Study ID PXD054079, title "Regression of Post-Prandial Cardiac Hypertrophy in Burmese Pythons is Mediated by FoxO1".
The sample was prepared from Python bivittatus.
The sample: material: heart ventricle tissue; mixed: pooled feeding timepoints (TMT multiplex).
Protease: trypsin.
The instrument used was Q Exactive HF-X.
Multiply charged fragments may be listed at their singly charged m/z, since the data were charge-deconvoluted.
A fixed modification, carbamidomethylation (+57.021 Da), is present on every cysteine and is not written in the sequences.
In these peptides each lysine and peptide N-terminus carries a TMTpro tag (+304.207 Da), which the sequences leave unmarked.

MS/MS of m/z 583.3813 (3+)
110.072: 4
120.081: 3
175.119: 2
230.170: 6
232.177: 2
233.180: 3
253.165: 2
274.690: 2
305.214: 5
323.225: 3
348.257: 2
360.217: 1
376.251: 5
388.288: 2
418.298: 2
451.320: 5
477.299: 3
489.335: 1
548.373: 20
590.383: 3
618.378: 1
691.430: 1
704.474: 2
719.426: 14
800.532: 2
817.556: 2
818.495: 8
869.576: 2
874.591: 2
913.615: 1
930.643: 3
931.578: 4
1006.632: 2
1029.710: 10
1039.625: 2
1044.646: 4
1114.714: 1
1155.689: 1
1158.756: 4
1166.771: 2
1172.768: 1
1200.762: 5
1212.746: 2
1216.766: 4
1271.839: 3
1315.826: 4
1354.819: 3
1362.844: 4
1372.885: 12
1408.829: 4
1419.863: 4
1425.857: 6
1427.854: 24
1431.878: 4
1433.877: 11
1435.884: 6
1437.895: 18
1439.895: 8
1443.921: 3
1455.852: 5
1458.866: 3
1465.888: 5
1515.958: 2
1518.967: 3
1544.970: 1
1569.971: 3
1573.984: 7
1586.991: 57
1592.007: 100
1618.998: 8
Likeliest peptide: ATLEVLLRPK - high
Modified residues: only the fixed ones | Chemical formula: C68[13C]14H144N16[15N]4O20 | Calculated mass: 1747.1217 Da | Cleavages seen: 9 of 9 | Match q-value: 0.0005 | Organism: Python bivittatus | Neutral mass: 1747.122 Da
Fragment assignments:
mz,ion
274.690,y2^2+
305.214,cleaved tag
348.257,a1
376.251,b1
451.320,y1
477.299,b2
548.373,y2
590.383,b3
691.430,a4
704.474,y3
719.426,b4
800.532,y4-NH3
817.556,y4
818.495,b5
913.615,y5-NH3
930.643,y5
931.578,b6
1029.710,y6
1158.756,y7
1172.768,a8
1200.762,b8
1271.839,y8
1372.885,y9